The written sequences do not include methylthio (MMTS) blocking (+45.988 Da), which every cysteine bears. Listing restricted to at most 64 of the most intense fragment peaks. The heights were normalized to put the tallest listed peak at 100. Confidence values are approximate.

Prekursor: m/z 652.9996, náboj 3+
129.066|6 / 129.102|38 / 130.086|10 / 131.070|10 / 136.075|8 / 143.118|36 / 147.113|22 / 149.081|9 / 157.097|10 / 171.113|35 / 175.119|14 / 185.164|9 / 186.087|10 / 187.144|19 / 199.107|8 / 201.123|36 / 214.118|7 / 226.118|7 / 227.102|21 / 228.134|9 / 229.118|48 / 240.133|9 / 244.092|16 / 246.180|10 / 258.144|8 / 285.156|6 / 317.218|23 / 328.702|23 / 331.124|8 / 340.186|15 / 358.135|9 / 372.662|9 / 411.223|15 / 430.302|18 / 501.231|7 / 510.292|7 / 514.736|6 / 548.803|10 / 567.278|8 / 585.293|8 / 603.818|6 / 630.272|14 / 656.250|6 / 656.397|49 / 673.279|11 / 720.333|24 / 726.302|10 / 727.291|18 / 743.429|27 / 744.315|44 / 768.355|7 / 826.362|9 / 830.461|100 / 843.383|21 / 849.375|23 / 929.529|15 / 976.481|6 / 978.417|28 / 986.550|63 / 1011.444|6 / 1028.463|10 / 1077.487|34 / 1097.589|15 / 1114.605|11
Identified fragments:
129.10	y1-H2O
130.09	y1-NH3
143.12	a2
147.11	y1
157.10	int(GV)
171.11	b2
186.09	int(QG)
199.11	int(PE-CO)
214.12	int(NV)
227.10	int(PE)
228.13	int(VQ)
240.13	b3-H2O
244.09	int(EN)
246.18	y2
258.14	b3
285.16	int(VQG)
317.22	y3
328.70	y6^2
331.12	int(SEN)
340.19	int(PEI)
358.14	int(NEN)
411.22	int(PEIA)
430.30	y4
501.23	b5
510.29	int(PEIAV)
548.80	y11-H2O^2
630.27	b6
656.40	y6
726.30	b7-H2O
727.29	b7-NH3
743.43	y7
744.32	b7
826.36	b8-NH3
830.46	y8
843.38	b8
929.53	y9
986.55	y10
1011.44	b10-NH3
1028.46	b10
1097.59	y11-NH3
1114.61	y11
Likeliest peptide: VASENENVQGVSSPEIAVK
ID confidence: 99%
Modified residues: none
Elemental formula: C82H137N23O32
Calculated monoisotopic mass: 1955.9800 Da
Matched intensity: 70%
Backbone bonds with an ion: 15 of 18
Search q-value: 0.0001
Protein match: TATA element modulatory factor 1 TATA binding domain-containing protein (AXG93_3017s1040, A0A176WHG9)
Species: Marchantia polymorpha

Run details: Taxon: Marchantia polymorpha. enzyme=trypsin. Instrument: Orbitrap Exploris 480; fragmentation: HCD.